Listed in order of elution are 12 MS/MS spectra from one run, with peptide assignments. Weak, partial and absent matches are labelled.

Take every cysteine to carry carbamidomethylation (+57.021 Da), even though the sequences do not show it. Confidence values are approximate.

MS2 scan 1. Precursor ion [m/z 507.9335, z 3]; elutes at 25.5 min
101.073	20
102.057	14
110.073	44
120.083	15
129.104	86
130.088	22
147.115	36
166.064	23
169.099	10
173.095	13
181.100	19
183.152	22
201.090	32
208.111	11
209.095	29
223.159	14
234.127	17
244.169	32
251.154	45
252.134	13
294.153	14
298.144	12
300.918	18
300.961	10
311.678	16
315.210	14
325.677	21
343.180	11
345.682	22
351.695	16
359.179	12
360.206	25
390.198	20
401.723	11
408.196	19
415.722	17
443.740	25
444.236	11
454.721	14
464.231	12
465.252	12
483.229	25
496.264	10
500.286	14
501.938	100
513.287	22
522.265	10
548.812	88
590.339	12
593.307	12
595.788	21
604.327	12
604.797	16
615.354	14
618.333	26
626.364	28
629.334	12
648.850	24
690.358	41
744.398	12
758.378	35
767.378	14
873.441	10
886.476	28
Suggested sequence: IHIHSNQPAEVM(ox)K as its M+2 isotope (good, 85%)
Peak annotations:
129.104: y(1)-H2O
251.154: b(2)
110.073: imm H
690.358: y(6)
147.115: y(1)
626.364: y(6)-CH4SO
130.088: y(1)-NH3
345.682: y(6)++
101.073: imm Q
415.722: b(7)++
351.695: b(6)++
102.057: imm E
294.153: y(2)
223.159: a(2)
593.307: y(5)
298.144: int. PAE
343.180: b(6)-NH3++
522.265: y(4)

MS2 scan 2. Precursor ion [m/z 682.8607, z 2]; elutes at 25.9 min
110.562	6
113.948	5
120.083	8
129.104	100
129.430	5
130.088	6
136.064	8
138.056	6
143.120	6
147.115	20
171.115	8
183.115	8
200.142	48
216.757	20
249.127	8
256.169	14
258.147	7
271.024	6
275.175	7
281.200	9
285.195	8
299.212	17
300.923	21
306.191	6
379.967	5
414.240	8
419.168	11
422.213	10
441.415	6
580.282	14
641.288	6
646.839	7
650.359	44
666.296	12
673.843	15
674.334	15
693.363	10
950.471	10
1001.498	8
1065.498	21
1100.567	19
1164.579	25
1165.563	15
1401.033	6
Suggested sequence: AKVDEQLSAM(ox)QK as its M+1 isotope (firm, 99%)
Peak annotations:
129.104: y(1)-H2O
200.142: b(2)
650.359: parent-CH4SO++
1164.579: y(10)
1065.498: y(9)
147.115: y(1)
1100.567: y(10)-CH4SO
299.212: b(3)
673.843: parent-NH3++
580.282: y(5)
693.363: y(6)
950.471: y(8)
422.213: y(3)
281.200: b(3)-H2O
414.240: b(4)
1001.498: y(9)-CH4SO
183.115: b(2)-NH3
258.147: y(2)-NH3
646.839: y(11)++
275.175: y(2)
130.088: y(1)-NH3

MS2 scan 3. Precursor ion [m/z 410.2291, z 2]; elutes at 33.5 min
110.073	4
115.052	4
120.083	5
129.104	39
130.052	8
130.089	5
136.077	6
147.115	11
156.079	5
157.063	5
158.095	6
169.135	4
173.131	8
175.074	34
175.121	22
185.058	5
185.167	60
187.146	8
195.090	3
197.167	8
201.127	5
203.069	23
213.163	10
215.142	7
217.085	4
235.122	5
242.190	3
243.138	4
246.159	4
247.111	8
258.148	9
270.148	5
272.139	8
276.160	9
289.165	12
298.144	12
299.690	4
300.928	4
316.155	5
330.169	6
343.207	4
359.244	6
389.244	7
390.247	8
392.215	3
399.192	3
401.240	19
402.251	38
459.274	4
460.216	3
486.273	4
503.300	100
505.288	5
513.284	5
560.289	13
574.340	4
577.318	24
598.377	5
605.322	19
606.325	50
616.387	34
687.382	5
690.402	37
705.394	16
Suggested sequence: DSLTLNR as its M+1 isotope (firm, 99%)
Peak annotations:
503.300: y(4)
402.251: y(3)
616.387: y(5)
175.074: a(2)
203.069: b(2)
175.121: y(1)
298.144: b(3)-H2O
289.165: y(2)
272.139: y(2)-NH3
158.095: y(1)-NH3
185.058: b(2)-H2O
316.155: b(3)
598.377: y(5)-H2O
343.207: y(6)-H2O++
486.273: y(4)-NH3
299.690: y(5)-H2O++
399.192: b(4)-H2O

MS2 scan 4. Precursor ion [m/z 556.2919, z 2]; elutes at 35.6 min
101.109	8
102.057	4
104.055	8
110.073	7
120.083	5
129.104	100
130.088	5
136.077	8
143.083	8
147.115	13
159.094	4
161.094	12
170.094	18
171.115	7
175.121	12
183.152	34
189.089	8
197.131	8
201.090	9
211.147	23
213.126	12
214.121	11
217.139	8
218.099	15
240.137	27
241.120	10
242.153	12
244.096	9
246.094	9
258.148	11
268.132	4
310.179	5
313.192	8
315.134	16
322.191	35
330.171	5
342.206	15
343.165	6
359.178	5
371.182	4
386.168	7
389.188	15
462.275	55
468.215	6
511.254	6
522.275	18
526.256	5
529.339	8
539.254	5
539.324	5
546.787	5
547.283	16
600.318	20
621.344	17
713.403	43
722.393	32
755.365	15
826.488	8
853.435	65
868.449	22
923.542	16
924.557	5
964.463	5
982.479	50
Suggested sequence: KEMTVAEFR as its M+1 isotope (firm, 99%)
Peak annotations:
853.435: y(7)
982.479: y(8)
322.191: y(2)
722.393: y(6)
240.137: b(2)-H2O
522.275: y(4)
621.344: y(5)
547.283: parent-NH3++
389.188: b(3)
175.121: y(1)
258.148: b(2)
241.120: b(2)-NH3
101.109: a(1)
104.055: imm M
546.787: parent-H2O++
964.463: y(8)-H2O
120.083: imm F
102.057: imm E
371.182: b(3)-H2O

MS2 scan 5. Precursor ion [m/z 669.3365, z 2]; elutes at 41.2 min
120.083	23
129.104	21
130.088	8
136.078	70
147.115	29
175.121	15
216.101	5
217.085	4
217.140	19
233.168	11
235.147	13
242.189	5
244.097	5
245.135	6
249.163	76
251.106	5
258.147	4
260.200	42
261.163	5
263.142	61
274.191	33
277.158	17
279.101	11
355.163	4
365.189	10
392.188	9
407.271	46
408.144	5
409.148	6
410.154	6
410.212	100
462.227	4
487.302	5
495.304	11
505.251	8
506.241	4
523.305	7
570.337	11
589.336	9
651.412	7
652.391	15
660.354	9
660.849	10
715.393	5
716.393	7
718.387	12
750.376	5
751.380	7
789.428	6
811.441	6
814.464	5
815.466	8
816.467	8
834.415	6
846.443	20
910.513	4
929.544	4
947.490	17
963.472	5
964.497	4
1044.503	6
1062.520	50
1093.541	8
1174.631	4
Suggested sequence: no peptide assigned

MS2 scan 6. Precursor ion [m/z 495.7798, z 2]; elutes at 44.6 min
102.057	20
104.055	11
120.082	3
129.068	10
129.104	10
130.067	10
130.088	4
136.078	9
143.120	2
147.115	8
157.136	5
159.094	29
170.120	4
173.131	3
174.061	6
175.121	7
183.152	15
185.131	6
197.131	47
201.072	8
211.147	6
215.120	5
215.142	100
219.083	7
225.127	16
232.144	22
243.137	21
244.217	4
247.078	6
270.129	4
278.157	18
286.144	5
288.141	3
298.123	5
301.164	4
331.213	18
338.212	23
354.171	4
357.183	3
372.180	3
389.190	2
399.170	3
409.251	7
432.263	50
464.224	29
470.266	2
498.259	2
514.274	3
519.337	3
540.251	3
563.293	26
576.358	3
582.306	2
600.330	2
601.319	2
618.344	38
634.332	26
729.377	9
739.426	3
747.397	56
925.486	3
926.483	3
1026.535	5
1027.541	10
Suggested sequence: EILAVGEMK as its M+1 isotope (firm, 99%)
Peak annotations:
215.142: a(2)
464.224: y(4)
634.332: y(6)
563.293: y(5)
338.212: b(3)-H2O
243.137: b(2)
102.057: a(1)
278.157: y(2)
225.127: b(2)-H2O
104.055: imm M
129.104: y(1)-H2O
147.115: y(1)
409.251: b(4)-H2O
185.131: int. LA
157.136: int. LA-CO
286.144: int. VGE
130.088: y(1)-NH3
357.183: int. AVGE
389.190: y(3)-H2O

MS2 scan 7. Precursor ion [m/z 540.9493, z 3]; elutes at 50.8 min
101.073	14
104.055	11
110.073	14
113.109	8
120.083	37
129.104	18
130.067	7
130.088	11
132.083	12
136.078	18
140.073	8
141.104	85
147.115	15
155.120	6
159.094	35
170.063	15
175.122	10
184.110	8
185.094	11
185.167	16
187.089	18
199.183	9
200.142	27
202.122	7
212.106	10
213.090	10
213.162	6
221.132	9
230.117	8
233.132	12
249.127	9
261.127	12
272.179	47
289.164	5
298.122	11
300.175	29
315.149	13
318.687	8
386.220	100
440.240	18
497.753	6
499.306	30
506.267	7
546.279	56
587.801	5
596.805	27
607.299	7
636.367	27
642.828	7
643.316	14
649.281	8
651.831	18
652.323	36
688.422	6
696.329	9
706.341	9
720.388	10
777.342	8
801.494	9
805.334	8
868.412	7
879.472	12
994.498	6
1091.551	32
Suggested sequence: IWQTPDGWHLPGGR as its M+1 isotope (firm, 98%)
Peak annotations:
386.220: y(4)
546.279: y(10)++
272.179: a(2)
652.323: y(12)-NH3++
159.094: imm W
1091.551: y(10)
499.306: y(5)
300.175: b(2)
596.805: y(11)++
636.367: y(6)
440.240: y(8)++
651.831: y(12)-H2O++
110.073: imm H
101.073: imm Q
315.149: int. WQ
879.472: y(8)
185.094: int. PD-CO
212.106: int. PGG
175.122: y(1)
213.090: int. PD
706.341: int. PDGWHL
318.687: y(6)++
230.117: int. QT
202.122: int. QT-CO
994.498: y(9)
497.753: y(9)++
289.164: y(3)
587.801: y(11)-H2O++

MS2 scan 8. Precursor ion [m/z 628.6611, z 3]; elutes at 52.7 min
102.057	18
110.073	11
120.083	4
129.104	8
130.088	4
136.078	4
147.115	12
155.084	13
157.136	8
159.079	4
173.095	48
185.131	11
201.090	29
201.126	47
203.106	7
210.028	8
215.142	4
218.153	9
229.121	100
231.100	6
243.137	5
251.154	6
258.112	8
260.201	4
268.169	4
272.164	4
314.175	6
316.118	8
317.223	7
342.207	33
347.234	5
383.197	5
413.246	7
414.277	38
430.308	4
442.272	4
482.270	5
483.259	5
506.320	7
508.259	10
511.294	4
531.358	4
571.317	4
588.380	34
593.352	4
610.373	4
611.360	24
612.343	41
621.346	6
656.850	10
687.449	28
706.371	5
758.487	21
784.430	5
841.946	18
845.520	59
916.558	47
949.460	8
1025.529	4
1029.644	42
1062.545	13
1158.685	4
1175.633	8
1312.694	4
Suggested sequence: AEDAALHIINETEESIK as its M+1 isotope (firm, 99%)
Peak annotations:
173.095: a(2)
201.090: b(2)
841.946: y(15)++
102.057: imm E
1062.545: y(9)
147.115: y(1)
110.073: imm H
656.850: y(11)++
949.460: y(8)
258.112: int. DAA
129.104: y(1)-H2O
316.118: b(3)
1175.633: y(10)
706.371: y(6)
347.234: y(3)
784.430: y(14)++
130.088: y(1)-NH3
1312.694: y(11)
260.201: y(2)

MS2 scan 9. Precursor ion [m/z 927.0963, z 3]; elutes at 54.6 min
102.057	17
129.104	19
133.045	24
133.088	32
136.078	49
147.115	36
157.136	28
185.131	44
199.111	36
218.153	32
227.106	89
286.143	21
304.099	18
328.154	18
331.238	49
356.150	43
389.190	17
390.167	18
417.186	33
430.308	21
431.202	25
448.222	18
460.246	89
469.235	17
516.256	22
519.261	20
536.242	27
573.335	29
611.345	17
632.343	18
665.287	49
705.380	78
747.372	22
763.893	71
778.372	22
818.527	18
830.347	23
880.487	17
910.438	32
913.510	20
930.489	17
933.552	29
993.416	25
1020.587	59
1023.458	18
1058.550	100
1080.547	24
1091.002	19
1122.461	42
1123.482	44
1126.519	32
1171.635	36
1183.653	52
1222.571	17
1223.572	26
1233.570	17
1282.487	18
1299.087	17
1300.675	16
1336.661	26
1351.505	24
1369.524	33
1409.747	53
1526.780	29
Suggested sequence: NSQTHFDYECSPEYSDFQLVLAK as its M+1 isotope (firm, 99%)
Peak annotations:
705.380: y(12)++
1020.587: y(9)
1409.747: y(12)
1183.653: y(10)
331.238: y(3)
136.078: imm Y
1122.461: b(9)
147.115: y(1)
1369.524: b(11)
218.153: y(2)
933.552: y(8)
993.416: b(8)
1351.505: b(11)-H2O
133.045: imm C(cam)
830.347: b(7)
430.308: y(4)
129.104: y(1)-H2O
818.527: y(7)
1282.487: b(10)
102.057: imm E

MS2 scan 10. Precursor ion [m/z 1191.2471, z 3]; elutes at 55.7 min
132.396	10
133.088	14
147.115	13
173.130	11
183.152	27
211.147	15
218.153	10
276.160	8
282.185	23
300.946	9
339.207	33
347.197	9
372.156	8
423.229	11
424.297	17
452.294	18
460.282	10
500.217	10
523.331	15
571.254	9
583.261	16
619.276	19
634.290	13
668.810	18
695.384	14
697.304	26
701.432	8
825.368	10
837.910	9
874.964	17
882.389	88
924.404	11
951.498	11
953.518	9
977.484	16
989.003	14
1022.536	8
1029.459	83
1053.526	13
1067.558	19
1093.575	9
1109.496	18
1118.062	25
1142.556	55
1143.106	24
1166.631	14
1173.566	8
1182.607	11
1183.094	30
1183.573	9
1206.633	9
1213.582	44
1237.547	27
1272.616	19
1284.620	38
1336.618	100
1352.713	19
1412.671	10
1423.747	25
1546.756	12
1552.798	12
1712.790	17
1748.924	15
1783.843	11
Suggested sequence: TVEYHM(ox)FGQQVPIAGIAGDQQAALFGQNCFEK as its M+1 isotope (good, 95%)
Peak annotations:
1336.618: b(11)
882.389: y(7)
1029.459: y(8)
1213.582: y(10)
1284.620: y(11)
339.207: int. PIAG
183.152: int. PI-CO
1237.547: b(10)
697.304: y(5)
1118.062: y(21)++
282.185: int. PIA
1272.616: b(11)-CH4SO
619.276: b(10)++
452.294: int. PIAGI
668.810: b(11)++
1109.496: b(9)
1712.790: y(15)
583.261: y(4)
211.147: int. PI
523.331: int. PIAGIA
147.115: y(1)
1546.756: b(13)
423.229: y(3)
1783.843: y(16)
173.130: a(2)
924.404: b(7)
1412.671: y(12)
825.368: y(6)
837.910: b(15)++
372.156: int. DQQ
276.160: y(2)

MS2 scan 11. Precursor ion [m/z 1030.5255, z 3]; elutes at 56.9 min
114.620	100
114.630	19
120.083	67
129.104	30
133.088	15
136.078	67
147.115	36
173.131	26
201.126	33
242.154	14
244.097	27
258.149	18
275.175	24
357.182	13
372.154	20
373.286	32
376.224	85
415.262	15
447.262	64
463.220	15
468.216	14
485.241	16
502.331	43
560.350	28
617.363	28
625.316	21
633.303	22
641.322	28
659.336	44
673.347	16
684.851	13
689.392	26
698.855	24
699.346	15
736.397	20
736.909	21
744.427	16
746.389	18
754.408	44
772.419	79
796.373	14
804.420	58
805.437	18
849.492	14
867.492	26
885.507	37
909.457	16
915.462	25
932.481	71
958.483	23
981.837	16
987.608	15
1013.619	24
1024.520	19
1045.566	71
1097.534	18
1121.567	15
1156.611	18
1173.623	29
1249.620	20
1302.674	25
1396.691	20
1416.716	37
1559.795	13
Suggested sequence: VTFDSTLKNDQFYLNEQLQDELATQK as its M+1 isotope (firm, 99%)
Peak annotations:
376.224: y(3)
1045.566: y(9)
932.481: y(8)
120.083: imm F
136.078: imm Y
447.262: y(4)
804.420: y(7)
1416.716: y(12)
147.115: y(1)
201.126: b(2)
129.104: y(1)-H2O
1173.623: y(10)
560.350: y(5)
244.097: int. DQ
173.131: a(2)
689.392: y(6)
915.462: y(8)-NH3
1302.674: y(11)
698.855: b(12)++
275.175: y(2)
625.316: b(11)++
372.154: int. NEQ
1396.691: b(12)
1249.620: b(11)
1024.520: parent-NH3+++
258.149: y(2)-NH3
746.389: b(7)-H2O
485.241: int. LNEQ
463.220: b(4)
1121.567: b(10)
242.154: int. QL
357.182: int. LNE

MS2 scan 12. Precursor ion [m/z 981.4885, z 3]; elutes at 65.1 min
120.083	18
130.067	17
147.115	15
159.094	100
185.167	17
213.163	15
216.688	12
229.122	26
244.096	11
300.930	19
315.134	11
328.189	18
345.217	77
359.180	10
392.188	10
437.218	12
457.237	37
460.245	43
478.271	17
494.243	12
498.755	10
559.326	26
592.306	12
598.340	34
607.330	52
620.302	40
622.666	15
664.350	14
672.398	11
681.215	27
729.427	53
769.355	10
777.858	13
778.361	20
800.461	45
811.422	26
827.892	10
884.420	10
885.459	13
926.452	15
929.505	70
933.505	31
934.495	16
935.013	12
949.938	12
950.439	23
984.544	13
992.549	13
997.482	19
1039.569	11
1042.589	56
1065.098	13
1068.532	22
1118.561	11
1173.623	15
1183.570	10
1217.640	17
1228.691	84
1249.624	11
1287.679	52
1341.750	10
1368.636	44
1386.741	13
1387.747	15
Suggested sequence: HADLGIGFN(deam)AANGEWVNM(ox)VEAGIVDPTK (firm, 98%)
Peak annotations:
159.094: imm W
345.217: y(3)
929.505: y(9)
729.427: y(7)
607.330: b(6)
800.461: y(8)
1368.636: b(14)
460.245: y(4)
620.302: b(13)++
229.122: int. DL
811.422: b(8)
559.326: y(5)
1068.532: b(11)
778.361: b(15)++ iso1
997.482: b(10)
328.189: y(3)-NH3
120.083: imm F
185.167: int. IV-CO
926.452: b(9)
213.163: int. IV
147.115: y(1)
664.350: b(7)
777.858: b(15)++
494.243: b(5)
437.218: b(4)
672.398: y(6)
884.420: b(17)++
1183.570: b(23)-H2O++
769.355: b(15)-NH3++

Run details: Recorded for this sample: material: bacterial cells; medium: meat simulation medium; time: exponential growth phase. Protein digestion was performed with trypsin. Mass spectrometer Q Exactive HF-X, fragmentation HCD.